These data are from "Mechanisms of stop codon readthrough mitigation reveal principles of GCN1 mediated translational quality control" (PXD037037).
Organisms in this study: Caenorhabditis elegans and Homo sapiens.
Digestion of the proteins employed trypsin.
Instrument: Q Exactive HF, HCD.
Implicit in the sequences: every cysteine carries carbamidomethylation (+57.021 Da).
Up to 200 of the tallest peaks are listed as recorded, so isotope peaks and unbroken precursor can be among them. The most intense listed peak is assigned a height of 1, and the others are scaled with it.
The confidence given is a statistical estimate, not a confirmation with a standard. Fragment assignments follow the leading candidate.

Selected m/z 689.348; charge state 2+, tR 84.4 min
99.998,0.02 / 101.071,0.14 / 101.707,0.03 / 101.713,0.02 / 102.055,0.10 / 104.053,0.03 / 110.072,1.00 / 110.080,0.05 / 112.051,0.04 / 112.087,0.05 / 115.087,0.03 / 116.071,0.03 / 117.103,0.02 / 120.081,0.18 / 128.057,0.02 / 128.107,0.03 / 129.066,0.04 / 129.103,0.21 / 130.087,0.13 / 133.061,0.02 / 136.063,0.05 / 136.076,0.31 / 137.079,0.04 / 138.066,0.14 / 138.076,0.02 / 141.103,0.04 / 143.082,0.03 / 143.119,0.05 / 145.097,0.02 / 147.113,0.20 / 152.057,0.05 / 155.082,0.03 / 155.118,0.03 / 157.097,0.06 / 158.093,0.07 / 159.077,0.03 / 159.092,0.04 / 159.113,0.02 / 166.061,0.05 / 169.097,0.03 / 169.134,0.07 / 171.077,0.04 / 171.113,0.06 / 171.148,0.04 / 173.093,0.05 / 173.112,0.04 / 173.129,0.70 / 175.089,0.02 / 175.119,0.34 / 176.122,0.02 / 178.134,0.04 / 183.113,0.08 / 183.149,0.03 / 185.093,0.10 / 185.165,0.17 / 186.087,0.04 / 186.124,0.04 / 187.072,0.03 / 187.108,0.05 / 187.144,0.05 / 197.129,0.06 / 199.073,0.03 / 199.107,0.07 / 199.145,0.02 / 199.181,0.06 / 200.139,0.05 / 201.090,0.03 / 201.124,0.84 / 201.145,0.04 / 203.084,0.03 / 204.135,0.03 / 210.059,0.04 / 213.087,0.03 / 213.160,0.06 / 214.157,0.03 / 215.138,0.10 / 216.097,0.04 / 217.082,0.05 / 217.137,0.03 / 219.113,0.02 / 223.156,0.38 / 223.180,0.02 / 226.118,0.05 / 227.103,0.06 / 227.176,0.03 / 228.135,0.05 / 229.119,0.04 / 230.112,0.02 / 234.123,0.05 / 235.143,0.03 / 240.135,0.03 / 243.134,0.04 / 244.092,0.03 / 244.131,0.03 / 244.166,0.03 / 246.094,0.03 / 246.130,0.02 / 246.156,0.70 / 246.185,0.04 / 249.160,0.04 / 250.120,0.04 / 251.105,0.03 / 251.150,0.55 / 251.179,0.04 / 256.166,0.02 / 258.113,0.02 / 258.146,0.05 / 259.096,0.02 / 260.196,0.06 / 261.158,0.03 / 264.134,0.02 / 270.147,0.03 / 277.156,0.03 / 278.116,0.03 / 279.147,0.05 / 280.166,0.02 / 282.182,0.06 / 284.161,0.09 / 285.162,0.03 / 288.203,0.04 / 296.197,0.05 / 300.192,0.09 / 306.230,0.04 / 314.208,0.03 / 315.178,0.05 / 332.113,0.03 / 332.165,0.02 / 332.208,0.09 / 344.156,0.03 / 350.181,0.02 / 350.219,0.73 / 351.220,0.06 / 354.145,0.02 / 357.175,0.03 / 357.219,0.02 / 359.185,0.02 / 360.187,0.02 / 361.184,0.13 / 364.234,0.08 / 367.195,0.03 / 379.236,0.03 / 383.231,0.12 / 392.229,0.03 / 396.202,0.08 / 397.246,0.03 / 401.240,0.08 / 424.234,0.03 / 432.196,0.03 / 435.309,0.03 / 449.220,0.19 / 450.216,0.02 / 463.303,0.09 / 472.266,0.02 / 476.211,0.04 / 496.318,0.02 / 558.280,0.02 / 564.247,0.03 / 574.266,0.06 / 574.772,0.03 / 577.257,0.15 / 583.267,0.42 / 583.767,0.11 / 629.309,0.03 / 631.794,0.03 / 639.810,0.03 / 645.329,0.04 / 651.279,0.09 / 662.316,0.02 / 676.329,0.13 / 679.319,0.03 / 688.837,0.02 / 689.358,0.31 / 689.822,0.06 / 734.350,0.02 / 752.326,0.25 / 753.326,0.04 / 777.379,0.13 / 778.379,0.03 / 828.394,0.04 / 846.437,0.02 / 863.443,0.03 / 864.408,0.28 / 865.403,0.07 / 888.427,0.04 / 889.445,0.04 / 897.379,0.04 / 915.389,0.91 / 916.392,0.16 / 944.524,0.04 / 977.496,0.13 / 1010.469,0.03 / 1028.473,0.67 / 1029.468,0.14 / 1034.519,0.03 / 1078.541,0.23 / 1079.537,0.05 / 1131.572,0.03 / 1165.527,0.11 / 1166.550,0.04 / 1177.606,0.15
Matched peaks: no assignments
Putative peptide: unknown
Precursor neutral mass: 1376.681 Da